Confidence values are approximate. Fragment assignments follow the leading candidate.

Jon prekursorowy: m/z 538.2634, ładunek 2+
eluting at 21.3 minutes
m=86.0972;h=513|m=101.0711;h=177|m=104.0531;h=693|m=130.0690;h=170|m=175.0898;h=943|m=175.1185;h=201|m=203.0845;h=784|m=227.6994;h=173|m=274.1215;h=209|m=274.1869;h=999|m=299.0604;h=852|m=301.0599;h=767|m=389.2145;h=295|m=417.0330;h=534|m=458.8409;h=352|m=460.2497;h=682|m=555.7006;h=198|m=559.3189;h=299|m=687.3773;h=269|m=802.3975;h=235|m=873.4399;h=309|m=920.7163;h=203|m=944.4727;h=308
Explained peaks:
y1: 175.12
y2: 274.19
y3: 389.21
y4: 460.25
y5: 559.32
y6: 687.38
y7: 802.40
y8: 873.44
y9: 944.47
b2: 203.08
b3: 274.12
a2: 175.09
immonium Q: 101.07
immonium M: 104.05
Peptide call: MAADQVAN(+0.98)VR
Chance of being right: 99%
Modifications: deamidation on N8; Molecular formula: C43H74N14O16S; Error: -0.5 ppm; Matched intensity: 63%; Cleavages seen: 9 of 9; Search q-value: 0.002; Precursor neutral mass: 1074.512 Da

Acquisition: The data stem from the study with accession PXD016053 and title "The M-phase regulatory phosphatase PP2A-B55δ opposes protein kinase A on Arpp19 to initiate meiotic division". Sample origin: Xenopus laevis. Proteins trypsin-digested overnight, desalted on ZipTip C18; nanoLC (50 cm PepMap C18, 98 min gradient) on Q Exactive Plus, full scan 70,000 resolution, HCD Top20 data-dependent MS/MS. The digesting enzyme was trypsin. Measured on Q Exactive Plus.